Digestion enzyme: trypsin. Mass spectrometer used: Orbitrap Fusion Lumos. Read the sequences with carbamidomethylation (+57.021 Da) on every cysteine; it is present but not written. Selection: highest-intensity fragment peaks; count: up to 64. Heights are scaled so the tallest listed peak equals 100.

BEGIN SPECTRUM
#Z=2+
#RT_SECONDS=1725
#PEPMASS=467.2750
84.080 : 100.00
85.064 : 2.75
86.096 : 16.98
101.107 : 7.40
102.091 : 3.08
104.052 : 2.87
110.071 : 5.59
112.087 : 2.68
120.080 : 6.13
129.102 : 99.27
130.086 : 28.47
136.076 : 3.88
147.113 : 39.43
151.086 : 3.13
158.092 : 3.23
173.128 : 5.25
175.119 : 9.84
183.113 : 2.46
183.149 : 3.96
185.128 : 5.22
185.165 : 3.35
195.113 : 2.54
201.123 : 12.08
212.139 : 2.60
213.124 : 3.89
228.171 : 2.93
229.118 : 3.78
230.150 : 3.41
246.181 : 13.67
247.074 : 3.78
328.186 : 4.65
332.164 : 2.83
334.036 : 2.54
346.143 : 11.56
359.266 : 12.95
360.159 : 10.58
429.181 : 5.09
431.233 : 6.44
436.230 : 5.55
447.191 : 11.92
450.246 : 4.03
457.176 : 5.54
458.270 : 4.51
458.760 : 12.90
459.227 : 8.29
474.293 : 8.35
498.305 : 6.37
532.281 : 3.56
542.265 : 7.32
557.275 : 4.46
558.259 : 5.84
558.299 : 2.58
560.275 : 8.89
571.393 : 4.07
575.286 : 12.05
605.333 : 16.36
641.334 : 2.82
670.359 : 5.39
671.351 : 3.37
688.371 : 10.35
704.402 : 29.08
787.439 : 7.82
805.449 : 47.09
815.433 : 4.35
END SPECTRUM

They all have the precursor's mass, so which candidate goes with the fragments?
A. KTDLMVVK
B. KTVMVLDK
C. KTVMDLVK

Best fit: C
The matched b and y ions number 8 for A, 7 for B and 11 for C.

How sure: 99%
Fragment annotation:
147.11: y1
246.18: y2
359.27: y3
474.29: y4
605.33: y5
704.40: y6
805.45: y7
230.15: b2
575.29: b5
688.37: b6
787.44: b7
129.10: y1-H2O
130.09: y1-NH3
228.17: y2-H2O
212.14: b2-H2O
213.12: b2-NH3
557.28: b5-H2O
558.26: b5-NH3
670.36: b6-H2O
101.11: a1
458.27: precursor-H2O++
458.76: precursor-NH3++
173.13: int. TV-CO
183.11: int. TV-H2O
201.12: int. TV
229.12: int. DL
247.07: int. MD
328.19: int. DLV
332.16: int. TVM
346.14: int. VMD
360.16: int. MDL
447.19: int. TVMD
459.23: int. VMDL
84.08: imm(K-NH3)
86.10: imm(L/I)
104.05: imm(M)